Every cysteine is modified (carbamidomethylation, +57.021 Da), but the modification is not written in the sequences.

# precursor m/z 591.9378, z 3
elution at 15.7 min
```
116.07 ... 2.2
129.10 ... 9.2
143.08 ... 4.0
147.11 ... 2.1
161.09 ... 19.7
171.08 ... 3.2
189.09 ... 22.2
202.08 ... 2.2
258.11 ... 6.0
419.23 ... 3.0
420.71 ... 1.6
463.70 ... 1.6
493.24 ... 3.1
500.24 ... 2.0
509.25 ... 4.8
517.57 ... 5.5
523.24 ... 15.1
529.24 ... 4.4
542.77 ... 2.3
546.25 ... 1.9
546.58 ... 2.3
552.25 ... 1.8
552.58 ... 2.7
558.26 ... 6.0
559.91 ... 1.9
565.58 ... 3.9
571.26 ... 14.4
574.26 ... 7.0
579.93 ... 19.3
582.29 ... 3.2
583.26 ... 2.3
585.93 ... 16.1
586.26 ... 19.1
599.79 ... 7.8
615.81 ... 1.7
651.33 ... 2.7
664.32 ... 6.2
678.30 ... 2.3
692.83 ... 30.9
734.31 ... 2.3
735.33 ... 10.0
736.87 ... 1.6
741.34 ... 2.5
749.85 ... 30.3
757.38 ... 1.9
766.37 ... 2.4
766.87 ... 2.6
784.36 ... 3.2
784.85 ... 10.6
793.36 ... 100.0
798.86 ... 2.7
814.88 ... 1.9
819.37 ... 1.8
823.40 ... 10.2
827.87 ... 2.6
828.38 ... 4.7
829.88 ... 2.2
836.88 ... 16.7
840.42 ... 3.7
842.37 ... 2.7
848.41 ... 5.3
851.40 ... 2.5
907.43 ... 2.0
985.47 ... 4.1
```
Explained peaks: 147.11 y1 | 419.23 y4 | 678.30 y7 | 735.33 y8 | 848.41 y9 | 985.47 y10 | 493.24 y10++ | 542.77 y11++ | 599.79 y12++ | 664.32 y13++ | 692.83 y14++ | 749.85 y15++ | 500.24 y15+++ | 793.36 y16++ | 529.24 y16+++ | 836.88 y17++ | 558.26 y17+++ | 189.09 b2 | 463.70 b9++ | 129.10 y1-H2O | 741.34 y15-NH3++ | 784.36 y16-H2O++ | 784.85 y16-NH3++ | 827.87 y17-H2O++ | 171.08 b2-H2O | 258.11 b3-H2O | 583.26 b12-H2O++ | 161.09 a2 | 585.93 prec-H2O+++ | 586.26 prec-NH3+++ | 202.08 int SN | 828.38 y17-H2O++ 13C
Possible sequences:
1. TSSNGENVHLGSGDGQSK | confident, 99%
PTMs: none
Precursor error: -0.5 ppm
Matched intensity: 73%

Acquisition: Conditions of this sample: run type: standard. Acquired with HCD fragmentation. No biological sample was used; the peptides were synthesised.